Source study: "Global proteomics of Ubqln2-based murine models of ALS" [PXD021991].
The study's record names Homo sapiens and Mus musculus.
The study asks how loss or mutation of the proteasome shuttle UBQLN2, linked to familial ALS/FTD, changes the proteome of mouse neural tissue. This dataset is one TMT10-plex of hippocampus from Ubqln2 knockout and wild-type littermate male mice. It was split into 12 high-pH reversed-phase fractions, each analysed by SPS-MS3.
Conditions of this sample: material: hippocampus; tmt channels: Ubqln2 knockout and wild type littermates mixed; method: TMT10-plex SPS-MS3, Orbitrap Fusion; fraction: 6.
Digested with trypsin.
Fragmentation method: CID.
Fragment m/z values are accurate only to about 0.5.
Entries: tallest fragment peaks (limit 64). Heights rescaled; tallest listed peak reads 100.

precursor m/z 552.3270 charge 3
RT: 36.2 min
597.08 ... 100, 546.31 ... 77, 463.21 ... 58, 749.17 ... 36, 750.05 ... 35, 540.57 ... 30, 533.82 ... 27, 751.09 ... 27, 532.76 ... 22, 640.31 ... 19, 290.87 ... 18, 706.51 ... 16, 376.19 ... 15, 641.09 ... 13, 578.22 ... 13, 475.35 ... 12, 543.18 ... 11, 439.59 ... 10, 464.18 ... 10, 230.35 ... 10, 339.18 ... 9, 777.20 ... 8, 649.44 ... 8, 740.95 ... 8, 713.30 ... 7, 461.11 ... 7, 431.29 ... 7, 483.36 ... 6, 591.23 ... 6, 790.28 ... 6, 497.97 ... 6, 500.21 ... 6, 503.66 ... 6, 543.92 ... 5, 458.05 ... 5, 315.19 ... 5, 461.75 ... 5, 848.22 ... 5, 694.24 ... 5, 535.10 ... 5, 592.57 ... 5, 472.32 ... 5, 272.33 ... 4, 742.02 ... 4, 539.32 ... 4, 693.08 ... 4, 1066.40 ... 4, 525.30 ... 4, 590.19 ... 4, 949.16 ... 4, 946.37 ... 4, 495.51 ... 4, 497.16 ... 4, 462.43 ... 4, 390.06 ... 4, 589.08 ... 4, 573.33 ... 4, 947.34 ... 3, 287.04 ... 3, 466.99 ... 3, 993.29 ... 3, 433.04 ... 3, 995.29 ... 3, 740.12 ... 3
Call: [+229.1629]-ASGGFGK[+229.1629]ESK[+229.1629] (70%); alternatively something else (30%)
Peak labels: y1 at 376.19; y2 at 463.21; y4²⁺ at 475.35; b5 at 649.44; b6 at 706.51; b7²⁺ at 532.76; b8²⁺ at 597.08; b9²⁺ at 640.31; precursor-H2O³⁺ at 546.31; y2 isotope at 464.18